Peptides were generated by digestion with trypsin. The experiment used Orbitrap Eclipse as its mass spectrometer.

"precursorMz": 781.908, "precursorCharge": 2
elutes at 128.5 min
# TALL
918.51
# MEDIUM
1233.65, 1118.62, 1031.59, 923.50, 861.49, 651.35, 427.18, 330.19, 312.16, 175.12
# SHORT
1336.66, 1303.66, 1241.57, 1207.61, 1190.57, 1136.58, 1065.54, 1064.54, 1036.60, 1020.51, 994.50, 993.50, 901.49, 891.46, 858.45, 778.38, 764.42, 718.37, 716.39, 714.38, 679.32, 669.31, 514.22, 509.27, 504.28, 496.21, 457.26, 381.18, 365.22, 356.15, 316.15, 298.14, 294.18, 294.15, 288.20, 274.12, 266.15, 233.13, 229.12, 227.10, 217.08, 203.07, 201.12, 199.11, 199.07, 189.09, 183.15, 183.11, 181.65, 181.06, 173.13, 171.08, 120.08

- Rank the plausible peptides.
  ESLDSLGPIFSELR - confident

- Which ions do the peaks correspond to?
  120.08: imm F | 173.13: int(SL-CO) | 175.12: y1 | 183.11: int(SL-H2O) | 189.09: a2 | 199.07: b2-H2O | 201.12: int(SL) | 203.07: int(DS) | 217.08: b2 | 229.12: int(LD) | 288.20: y2 | 298.14: int(SLD-H2O) | 312.16: b3-H2O | 316.15: int(SLD) | 427.18: b4-H2O | 504.28: y4 | 514.22: b5-H2O | 651.35: y5 | 861.49: y7 | 901.49: y8-NH3 | 918.51: y8 | 1031.59: y9 | 1118.62: y10 | 1233.65: y11

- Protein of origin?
  Uncharacterized protein Rv0027 (Rv0027, P9WM99), residues 38 to 51.